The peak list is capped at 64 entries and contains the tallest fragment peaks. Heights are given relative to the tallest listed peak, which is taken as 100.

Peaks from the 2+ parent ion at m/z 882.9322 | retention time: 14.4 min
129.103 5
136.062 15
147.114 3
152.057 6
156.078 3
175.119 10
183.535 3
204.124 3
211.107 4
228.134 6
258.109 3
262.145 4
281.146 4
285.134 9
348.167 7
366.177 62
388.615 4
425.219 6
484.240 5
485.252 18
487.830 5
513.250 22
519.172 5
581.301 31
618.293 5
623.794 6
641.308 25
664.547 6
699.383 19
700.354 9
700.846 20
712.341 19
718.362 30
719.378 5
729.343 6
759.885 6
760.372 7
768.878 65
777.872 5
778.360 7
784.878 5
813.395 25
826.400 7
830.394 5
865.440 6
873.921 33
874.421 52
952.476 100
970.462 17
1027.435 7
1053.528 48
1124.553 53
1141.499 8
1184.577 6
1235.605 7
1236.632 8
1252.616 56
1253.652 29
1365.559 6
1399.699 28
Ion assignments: y8 (952.476) | y13 2+ (768.878) | b3 (366.177) | y11 (1252.616) | y10 (1124.553) | precursor-NH3 2+ (874.421) | y9 (1053.528) | precursor-H2O 2+ (873.921) | y5 (581.301) | y6 (718.362) | y12 (1399.699) | b5 (641.308) | b7 (813.395) | b4 (513.250) | b6 (712.341) | a4 (485.252) | y1 (175.119) | y12 2+ (700.354) | int HF (285.134) | b3-H2O (348.167) | y14 2+ (826.400) | y11-NH3 (1235.605) | y13-NH3 2+ (760.372) | y13-H2O 2+ (759.885) | y3 (425.219) | b10 (1184.577) | y11-NH3 2+ (618.293) | b2-H2O (211.107)
Proposed peptide: LDHFQATPHHGVYSR, confident, 99%
Cleavages seen: 11 of 14
From protein: Dipeptidyl peptidase 9 (DPP9, Q86TI2)
Neutral mass: 1763.850 Da
Order taken from the database: P8-H9, G11-V12, Y13-S14

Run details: The origin of the sample is Homo sapiens. Experimental condition: run type: fraction series; strain: Hep3B; material: cells; health: hepatocellular carcinoma; method: Q Exactive, data-dependent LC-MS/MS; fraction: fraction 4. Spectra were acquired by HCD fragmentation.